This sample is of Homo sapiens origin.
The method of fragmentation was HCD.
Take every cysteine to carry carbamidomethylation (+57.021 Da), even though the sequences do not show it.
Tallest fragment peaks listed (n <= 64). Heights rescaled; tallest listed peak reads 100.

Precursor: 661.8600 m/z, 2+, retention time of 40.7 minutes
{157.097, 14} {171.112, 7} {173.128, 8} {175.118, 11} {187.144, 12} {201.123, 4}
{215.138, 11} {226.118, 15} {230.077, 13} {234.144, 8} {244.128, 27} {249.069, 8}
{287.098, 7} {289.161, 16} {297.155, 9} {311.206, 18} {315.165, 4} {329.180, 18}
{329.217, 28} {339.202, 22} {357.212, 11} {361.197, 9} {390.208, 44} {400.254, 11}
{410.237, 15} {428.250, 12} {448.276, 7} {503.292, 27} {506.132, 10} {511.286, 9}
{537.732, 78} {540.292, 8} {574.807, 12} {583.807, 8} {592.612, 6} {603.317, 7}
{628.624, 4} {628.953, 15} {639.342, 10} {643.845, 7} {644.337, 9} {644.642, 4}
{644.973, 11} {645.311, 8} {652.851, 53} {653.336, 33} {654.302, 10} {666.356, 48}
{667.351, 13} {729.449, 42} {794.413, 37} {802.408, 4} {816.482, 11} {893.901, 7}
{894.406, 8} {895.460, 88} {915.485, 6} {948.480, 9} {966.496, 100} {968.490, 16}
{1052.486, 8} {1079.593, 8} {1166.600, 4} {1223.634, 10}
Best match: VGSIATQYLTNR (confidence 0.90)
Chemical formula: C57H95N17O19
Precursor error: +4.9 ppm
Protein match: Ubiquitin-conjugating enzyme E2 E3 (UBE2E3, Q969T4)
Protein positions: 180-191
Organism: Homo sapiens
Measured neutral mass: 1321.705 Da
Residues whose order the peaks leave open: none
Matched peaks:
175.118: y1
289.161: y2
390.208: y3
503.292: y4
666.356: y5
794.413: y6
895.460: y7
966.496: y8
540.292: y9^2
583.807: y10^2
1223.634: y11
157.097: b2
244.128: b3
357.212: b4
428.250: b5
948.480: y8-H2O
574.807: y10-H2O^2
603.317: y11-H2O^2
226.118: b3-H2O
339.202: b4-H2O
410.237: b5-H2O
511.286: b6-H2O
639.342: b7-H2O
802.408: b8-H2O
915.485: b9-H2O
329.217: a4
400.254: a5
652.851: precursor-H2O^2
653.336: precursor-NH3^2
173.128: internal SI-CO
187.144: internal LT-CO
201.123: internal SI
215.138: internal LT
329.180: internal LTN